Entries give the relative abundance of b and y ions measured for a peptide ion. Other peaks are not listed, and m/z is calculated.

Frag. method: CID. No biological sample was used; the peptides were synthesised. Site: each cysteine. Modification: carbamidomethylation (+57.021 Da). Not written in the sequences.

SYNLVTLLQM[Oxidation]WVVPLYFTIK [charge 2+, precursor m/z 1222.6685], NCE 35
<peaks>
361.24  2 "y3"
478.23  2 "b4"
508.31  8 "y4"
577.30  2 "b5"
633.37  2 "y10^2"
671.38  10 "y5"
678.35  4 "b6"
706.89  3 "y11^2"
770.92  2 "y12^2"
784.46  9 "y6"
791.43  4 "b7"
827.46  16 "y13^2"
881.51  100 "y7"
884.00  10 "y14^2"
904.51  8 "b8"
934.52  3 "y15^2"
980.58  58 "y8"
1032.57  2 "b9"
1040.60  6 "y17^2"
1079.65  15 "y9"
1097.62  2 "y18^2"
1179.15  21 "y19^2"
1179.61  39 "b10"
1265.73  13 "y10"
1365.69  7 "b11"
1412.76  10 "y11"
1464.76  26 "b12"
1540.82  22 "y12"
1563.82  33 "b13"
1653.91  12 "y13"
1766.99  5 "y14"
1773.96  2 "b15"
1868.04  3 "y15"
1937.02  4 "b16"
1967.11  1 "y16"
</peaks>

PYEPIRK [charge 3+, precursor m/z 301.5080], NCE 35
<peaks>
147.11  8 "y1"
257.18  100 "y4^2"
261.12  18 "b2"
378.71  15 "b6^2"
390.17  26 "b3"
403.23  67 "y6^2"
416.30  5 "y3"
487.22  5 "b4"
513.35  33 "y4"
</peaks>

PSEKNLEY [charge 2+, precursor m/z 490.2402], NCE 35
<peaks>
182.08  44 "y1"
185.09  8 "b2"
311.12  7 "y2"
314.13  9 "b3"
335.18  5 "b6^2"
398.20  2 "y6^2"
399.70  100 "b7^2"
424.21  5 "y3"
442.23  9 "b4"
538.25  5 "y4"
556.27  5 "b5"
666.35  12 "y5"
669.36  24 "b6"
795.39  26 "y6"
798.40  82 "b7"
882.42  28 "y7"
</peaks>

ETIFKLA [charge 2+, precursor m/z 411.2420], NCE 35
<peaks>
203.14  14 "y2"
231.10  9 "b2"
296.20  12 "y5^2"
310.18  2 "b5^2"
331.23  100 "y3"
344.18  36 "b3"
346.72  3 "y6^2"
366.72  4 "b6^2"
478.30  52 "y4"
491.25  3 "b4"
591.39  16 "y5"
619.34  1 "b5"
732.43  4 "b6"
</peaks>

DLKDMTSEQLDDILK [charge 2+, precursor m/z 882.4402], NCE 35
<peaks>
260.20  2 "y2"
357.21  5 "b3"
373.28  9 "y3"
472.24  13 "b4"
488.31  20 "y4"
581.30  1 "y10^2"
603.28  23 "b5"
638.79  2 "b11^2"
696.30  2 "b12^2"
704.33  12 "b6"
716.42  13 "y6"
752.85  2 "b13^2"
768.38  76 "y13^2"
791.36  6 "b7"
809.39  3 "b14^2"
824.93  100 "y14^2"
844.48  16 "y7"
920.40  8 "b8"
973.52  15 "y8"
1048.46  10 "b9"
1060.55  51 "y9"
1161.60  62 "y10"
1276.57  23 "b11"
1292.64  35 "y11"
1391.60  14 "b12"
1407.67  53 "y12"
1504.68  10 "b13"
1535.76  2 "y13"
1617.77  8 "b14"
</peaks>

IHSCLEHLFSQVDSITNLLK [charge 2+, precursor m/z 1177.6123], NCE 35
<peaks>
338.18  2 "b3"
373.28  2 "y3"
487.32  4 "y4"
498.21  5 "b4"
565.82  1 "y10^2"
588.37  20 "y5"
609.34  5 "y11^2"
611.30  5 "b5"
612.80  7 "b10^2"
676.82  2 "b11^2"
682.87  2 "y12^2"
701.46  5 "y6"
726.36  6 "b12^2"
739.42  4 "y13^2"
740.34  21 "b6"
783.87  6 "b13^2"
788.49  54 "y7"
807.95  1 "y14^2"
827.39  14 "b14^2"
872.47  7 "y15^2"
877.40  29 "b7"
883.93  6 "b15^2"
903.51  23 "y8"
929.01  2 "y16^2"
934.45  10 "b16^2"
990.48  55 "b8"
991.48  43 "b17^2"
1002.58  20 "y9"
1009.02  11 "y17^2"
1048.02  100 "b18^2"
1052.54  67 "y18^2"
1104.56  74 "b19^2"
1121.07  13 "y19^2"
1130.64  15 "y10"
1137.55  75 "b9"
1217.67  50 "y11"
1224.58  12 "b10"
1352.64  17 "b11"
1364.74  67 "y12"
1451.71  30 "b12"
1477.83  35 "y13"
1566.74  61 "b13"
1614.89  43 "y14"
1653.77  6 "b14"
1743.93  21 "y15"
1766.85  11 "b15"
1857.01  4 "y16"
1867.90  4 "b16"
1981.94  4 "b17"
</peaks>

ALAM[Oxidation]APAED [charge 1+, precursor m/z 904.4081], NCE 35
<peaks>
403.20  3 "b4"
431.18  32 "y4"
474.24  32 "b5"
502.21  18 "y5"
571.29  4 "b6"
642.33  10 "b7"
649.25  13 "y6"
720.29  12 "y7"
771.37  100 "b8"
833.37  2 "y8"
</peaks>